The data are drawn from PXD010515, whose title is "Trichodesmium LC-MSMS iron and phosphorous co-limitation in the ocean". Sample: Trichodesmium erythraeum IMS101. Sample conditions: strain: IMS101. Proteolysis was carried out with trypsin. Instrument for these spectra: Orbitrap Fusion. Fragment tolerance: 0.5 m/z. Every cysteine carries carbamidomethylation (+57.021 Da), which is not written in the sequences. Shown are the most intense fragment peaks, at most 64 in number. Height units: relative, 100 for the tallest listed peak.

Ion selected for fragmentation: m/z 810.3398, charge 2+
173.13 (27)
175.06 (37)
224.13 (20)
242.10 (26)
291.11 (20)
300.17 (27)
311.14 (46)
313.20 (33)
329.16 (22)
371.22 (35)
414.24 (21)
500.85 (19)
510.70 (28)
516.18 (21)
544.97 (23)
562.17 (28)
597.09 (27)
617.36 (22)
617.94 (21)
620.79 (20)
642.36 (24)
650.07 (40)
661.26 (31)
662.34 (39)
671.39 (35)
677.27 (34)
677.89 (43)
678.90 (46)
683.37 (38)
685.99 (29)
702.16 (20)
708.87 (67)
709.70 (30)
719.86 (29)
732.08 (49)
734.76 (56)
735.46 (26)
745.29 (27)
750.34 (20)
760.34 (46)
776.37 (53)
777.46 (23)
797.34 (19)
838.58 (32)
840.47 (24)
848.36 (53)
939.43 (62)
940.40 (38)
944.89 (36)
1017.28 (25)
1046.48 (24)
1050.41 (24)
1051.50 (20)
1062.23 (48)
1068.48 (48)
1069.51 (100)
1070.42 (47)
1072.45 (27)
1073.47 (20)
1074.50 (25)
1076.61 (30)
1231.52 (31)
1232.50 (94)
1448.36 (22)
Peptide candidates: {"ATSEYEYDEEIDR": "near certain, 99%"}
PTMs: none
Elemental formula: C68H98N16O30
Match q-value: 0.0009
From protein: PRC-barrel (Tery_1550, Q115J4)
Organism: Trichodesmium erythraeum
Residues the ladder does not order: A1-T2, S3-E4, E9-D12
Peak labels:
m/z 939.43: y7
m/z 776.37: y6
m/z 1068.48: y8
m/z 940.40: y7 iso1
m/z 175.06: y1
m/z 371.22: b4-H2O
m/z 1231.52: y9
m/z 661.26: y5
m/z 173.13: b2
m/z 242.10: b3-H2O
m/z 1050.41: y8-H2O
m/z 777.46: y6 iso1
m/z 1051.50: y8-H2O iso1